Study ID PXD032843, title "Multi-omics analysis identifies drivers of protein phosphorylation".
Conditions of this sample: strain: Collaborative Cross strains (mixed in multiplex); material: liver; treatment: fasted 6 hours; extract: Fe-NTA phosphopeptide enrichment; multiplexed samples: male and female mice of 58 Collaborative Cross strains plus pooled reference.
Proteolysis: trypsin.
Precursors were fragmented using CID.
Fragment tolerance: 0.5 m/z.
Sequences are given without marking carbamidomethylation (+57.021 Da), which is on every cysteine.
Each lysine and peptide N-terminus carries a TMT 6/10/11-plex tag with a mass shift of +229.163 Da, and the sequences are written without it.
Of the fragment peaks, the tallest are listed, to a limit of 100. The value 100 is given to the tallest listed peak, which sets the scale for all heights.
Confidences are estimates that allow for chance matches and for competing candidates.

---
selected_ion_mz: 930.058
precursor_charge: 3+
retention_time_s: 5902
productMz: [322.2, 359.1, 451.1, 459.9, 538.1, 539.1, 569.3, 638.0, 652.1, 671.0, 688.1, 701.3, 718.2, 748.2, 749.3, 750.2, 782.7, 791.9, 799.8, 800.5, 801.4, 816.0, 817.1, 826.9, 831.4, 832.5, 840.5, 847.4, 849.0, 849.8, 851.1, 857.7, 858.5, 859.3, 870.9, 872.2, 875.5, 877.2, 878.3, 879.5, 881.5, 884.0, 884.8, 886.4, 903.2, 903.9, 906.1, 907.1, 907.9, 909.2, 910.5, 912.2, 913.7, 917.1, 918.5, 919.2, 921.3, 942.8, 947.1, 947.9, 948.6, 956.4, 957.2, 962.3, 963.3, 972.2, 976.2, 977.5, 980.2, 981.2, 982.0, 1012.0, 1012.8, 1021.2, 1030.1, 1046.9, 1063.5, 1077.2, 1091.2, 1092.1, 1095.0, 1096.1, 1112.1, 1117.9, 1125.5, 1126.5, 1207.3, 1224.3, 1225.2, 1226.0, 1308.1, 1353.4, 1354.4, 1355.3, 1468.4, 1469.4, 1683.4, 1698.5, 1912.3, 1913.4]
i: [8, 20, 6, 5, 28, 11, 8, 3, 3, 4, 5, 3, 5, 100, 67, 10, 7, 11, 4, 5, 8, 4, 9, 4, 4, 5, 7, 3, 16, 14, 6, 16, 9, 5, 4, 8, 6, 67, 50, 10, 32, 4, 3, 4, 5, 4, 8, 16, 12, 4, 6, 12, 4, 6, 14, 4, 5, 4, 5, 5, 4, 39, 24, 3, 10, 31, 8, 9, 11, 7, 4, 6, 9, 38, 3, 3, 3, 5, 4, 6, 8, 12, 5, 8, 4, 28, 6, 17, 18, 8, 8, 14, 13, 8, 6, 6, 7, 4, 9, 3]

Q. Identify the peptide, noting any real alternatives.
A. EPLS[+79.9663]DEDEEDNDDVEPISEFR [99%]

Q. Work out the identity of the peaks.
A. y2 = 322.2, b1 = 359.1, y3 = 451.1, y4 = 538.1, y4 isotope = 539.1, b3 = 569.3, y6 = 748.2, b11 2+ = 791.9, y14 2+ = 847.4, b12 2+ = 849.0, b5 = 851.1, b13-H3PO4 2+ = 857.7, y7 = 877.2, b14-H3PO4 2+ or b13 2+ = 907.1, b14 2+ = 956.4, b6-H2O = 962.3, b15-H3PO4 2+ = 972.2, y8 = 976.2, b6 = 980.2, b6 isotope = 981.2, b15 2+ = 1021.2, y19-H3PO4 2+ = 1117.9, b8 = 1224.3, b9 = 1353.4, b9 isotope = 1354.4, b10 = 1468.4, b10 isotope = 1469.4

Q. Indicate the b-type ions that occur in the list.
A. b1, b3, b5, b6, b8, b9, b10, b11, b12, b14 and b15.